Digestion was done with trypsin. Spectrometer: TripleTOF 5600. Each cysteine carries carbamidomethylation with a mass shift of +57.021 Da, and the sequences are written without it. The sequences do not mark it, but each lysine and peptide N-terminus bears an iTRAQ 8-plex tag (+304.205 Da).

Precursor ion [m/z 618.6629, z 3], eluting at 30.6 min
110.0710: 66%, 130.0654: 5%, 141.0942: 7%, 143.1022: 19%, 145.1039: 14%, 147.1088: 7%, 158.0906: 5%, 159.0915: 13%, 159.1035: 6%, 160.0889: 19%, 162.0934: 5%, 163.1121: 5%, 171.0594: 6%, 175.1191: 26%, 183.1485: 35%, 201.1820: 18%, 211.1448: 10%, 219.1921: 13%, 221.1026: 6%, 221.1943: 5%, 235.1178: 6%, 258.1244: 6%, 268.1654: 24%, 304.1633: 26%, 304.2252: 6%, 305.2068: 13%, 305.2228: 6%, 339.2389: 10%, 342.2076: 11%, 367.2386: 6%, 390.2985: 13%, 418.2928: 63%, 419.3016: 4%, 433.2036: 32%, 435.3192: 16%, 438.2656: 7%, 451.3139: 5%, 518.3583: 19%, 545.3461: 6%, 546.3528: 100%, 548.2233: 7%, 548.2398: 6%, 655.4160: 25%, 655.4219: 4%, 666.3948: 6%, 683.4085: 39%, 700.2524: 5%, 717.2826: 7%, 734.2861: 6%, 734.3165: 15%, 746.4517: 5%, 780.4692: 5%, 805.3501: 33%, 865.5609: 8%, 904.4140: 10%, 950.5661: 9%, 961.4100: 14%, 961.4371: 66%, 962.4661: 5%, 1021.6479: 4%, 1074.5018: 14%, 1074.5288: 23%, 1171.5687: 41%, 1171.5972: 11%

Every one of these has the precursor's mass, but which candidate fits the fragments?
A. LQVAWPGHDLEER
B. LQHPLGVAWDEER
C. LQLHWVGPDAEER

Candidate B, LQHPLGVAWDEER. b and y ions matched in the spectrum: 5 for A, 16 for B and 5 for C.

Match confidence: 0.99
Peak labels:
110.0710 Imm-H
158.0906 y1-NH3
159.0915 Imm-W
175.1191 y1
183.1485 internal PL-CO
211.1448 internal PL
235.1178 internal HP
258.1244 internal AW
268.1654 internal PLG
304.1633 y2
342.2076 b3²⁺
390.2985 a1
418.2928 b1
433.2036 y3
438.2656 b5-H2O²⁺
518.3583 a2
546.3528 b2
548.2233 y4
655.4219 a3
666.3948 b3-NH3
683.4085 b3
717.2826 y5-NH3
734.3165 y5
780.4692 b4
805.3501 y6
904.4140 y7
950.5661 b6
961.4371 y8
1074.5288 y9
1171.5687 y10